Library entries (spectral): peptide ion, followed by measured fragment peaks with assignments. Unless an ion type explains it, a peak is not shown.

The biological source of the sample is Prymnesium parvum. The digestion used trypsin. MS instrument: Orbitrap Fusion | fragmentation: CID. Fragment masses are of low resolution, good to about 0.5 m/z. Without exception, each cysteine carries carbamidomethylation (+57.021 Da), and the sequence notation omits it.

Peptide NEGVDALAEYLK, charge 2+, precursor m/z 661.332
216.1 ... 77 = a2
226.1 ... 149 = b2-H2O
244.1 ... 393 = b2
260.1 ... 27 = y2
284.1 ... 31 = b3-NH3
301.2 ... 353 = b3
372.3 ... 192 = a4
383.1 ... 23 = b4-NH3
400.2 ... 359 = b4
401.2 ... 50 = b4 M+1
423.2 ... 180 = y3
424.2 ... 34 = y3 M+1
498.2 ... 37 = b5-NH3
515.3 ... 117 = b5
516.3 ... 24 = b5 M+1
552.3 ... 238 = y4
569.2 ... 74 = b6-NH3
586.3 ... 66 = b6
604.3 ... 57 = y11^2
623.4 ... 366 = y5
624.4 ... 109 = y5 M+1
652.3 ... 145 = precursor-H2O^2
682.4 ... 133 = b7-NH3
683.2 ... 23 = b7-NH3 M+1
699.4 ... 89 = b7
700.3 ... 23 = b7 M+1
736.4 ... 199 = y6
737.3 ... 50 = y6 M+1
753.3 ... 77 = b8-NH3
770.3 ... 54 = b8
807.5 ... 173 = y7
808.4 ... 58 = y7 M+1
882.3 ... 43 = b9-NH3
899.5 ... 68 = b9
900.4 ... 31 = b9 M+1
922.5 ... 999 = y8
923.5 ... 430 = y8 M+1
1021.6 ... 99 = y9
1022.7 ... 51 = y9 M+1
1062.6 ... 24 = b10
1078.6 ... 811 = y10
1079.6 ... 356 = y10 M+1
1158.5 ... 25 = b11-NH3
1175.6 ... 101 = b11
1176.5 ... 30 = b11 M+1
ID confidence: confident

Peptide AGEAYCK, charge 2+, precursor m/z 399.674
129.1 ... 188 = b2
136.2 ... 48 = imm(Y)
147.2 ... 65 = y1
390.7 ... 999 = precursor-H2O^2
470.3 ... 39 = y3
492.3 ... 79 = b5
541.3 ... 30 = y4
670.3 ... 59 = y5
ID confidence: confident